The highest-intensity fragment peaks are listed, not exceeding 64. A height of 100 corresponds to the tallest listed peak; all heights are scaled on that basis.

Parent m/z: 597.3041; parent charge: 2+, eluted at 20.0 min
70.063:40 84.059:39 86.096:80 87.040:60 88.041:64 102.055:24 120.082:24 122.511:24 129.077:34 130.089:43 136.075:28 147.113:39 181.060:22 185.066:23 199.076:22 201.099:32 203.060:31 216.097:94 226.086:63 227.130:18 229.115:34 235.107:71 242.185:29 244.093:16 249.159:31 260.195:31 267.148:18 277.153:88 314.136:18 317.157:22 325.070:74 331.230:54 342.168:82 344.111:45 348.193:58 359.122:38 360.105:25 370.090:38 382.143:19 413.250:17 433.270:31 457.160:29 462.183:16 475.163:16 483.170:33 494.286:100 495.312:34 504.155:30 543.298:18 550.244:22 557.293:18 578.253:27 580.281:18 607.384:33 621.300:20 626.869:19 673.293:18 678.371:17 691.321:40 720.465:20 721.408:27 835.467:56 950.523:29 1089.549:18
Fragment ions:
| m/z | ion |
|---|---|
| 147.113 | y1 |
| 260.195 | y2 |
| 331.230 | y3 |
| 494.286 | y4 |
| 607.384 | y5 |
| 720.465 | y6 |
| 835.467 | y7 |
| 950.523 | y8 |
| 244.093 | b2 |
| 359.122 | b3 |
| 130.089 | y1-NH3 |
| 242.185 | y2-H2O |
| 226.086 | b2-H2O |
| 216.097 | a2 |
| 348.193 | int LYA |
| 360.105 | int EDD |
| 86.096 | imm L/I |
| 88.041 | imm D |
| 102.055 | imm E |
| 136.075 | imm Y |
Putative IDs:
  NEDDILYALK 99%
Mass error: -3.3 ppm | Backbone bonds with an ion: 8 of 9 | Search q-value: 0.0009 | Protein match: pyruvate dehydrogenase (acetyl-transferring) (LOC100578735, A0A7M7H141) | Position in protein: 2-11 | Protein's organism: Apis mellifera | Residues the ladder does not order: N1-E2

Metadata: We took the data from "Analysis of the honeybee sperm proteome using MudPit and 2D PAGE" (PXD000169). Organism of origin: Apis mellifera. Experimental condition: material: sperm; time: adult male, 2-3 weeks after emergence; method: MudPIT, strong cation exchange then C18, Agilent QTOF. Peptides were generated by digestion with trypsin.